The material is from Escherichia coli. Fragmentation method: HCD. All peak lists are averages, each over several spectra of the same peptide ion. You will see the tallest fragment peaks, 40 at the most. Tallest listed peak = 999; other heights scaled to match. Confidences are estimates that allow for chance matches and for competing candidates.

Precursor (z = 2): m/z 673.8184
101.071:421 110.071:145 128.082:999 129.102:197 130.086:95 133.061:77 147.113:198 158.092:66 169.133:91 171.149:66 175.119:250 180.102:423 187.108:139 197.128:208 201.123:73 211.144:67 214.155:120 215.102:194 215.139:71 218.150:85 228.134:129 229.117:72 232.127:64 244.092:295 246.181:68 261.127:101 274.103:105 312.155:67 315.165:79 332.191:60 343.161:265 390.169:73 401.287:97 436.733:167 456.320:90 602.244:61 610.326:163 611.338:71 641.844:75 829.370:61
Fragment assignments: 147.113 y1 +K; 218.150 y2 +A; 332.191 y3 +N; 129.102 y1-H2O; 130.086 y1-NH3; 201.123 y2-NH3; 315.165 y3-NH3; 101.071 a1
Candidate: QQTAGADASANNAK
Confidence: 60%